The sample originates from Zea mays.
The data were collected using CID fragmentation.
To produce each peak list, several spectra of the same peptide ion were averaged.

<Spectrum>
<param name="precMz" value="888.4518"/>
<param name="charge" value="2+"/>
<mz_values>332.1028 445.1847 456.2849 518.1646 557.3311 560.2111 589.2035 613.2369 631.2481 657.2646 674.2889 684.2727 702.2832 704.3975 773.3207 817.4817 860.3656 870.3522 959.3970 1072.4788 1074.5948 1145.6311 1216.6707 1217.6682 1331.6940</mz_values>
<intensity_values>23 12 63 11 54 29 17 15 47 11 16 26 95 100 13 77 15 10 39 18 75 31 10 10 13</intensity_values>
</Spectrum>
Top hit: SDELDAAWAIFTPALR
Estimated confidence: near certain
Modifications: none | Chemical formula: C81H122N20O25 | Share of listed intensity explained: 92% | Backbone bonds with an ion: 9 of 15
Peak assignments: 332.1028 (b3), 445.1847 (b4), 456.2849 (y4), 557.3311 (y5), 560.2111 (b5), 613.2369 (b6-H2O), 631.2481 (b6), 674.2889 (a7), 684.2727 (b7-H2O), 702.2832 (b7), 704.3975 (y6), 817.4817 (y7), 870.3522 (b8-H2O), 959.3970 (b9), 1072.4788 (b10), 1074.5948 (y9), 1145.6311 (y10), 1216.6707 (y11), 1217.6682 (y11 M+1), 1331.6940 (y12)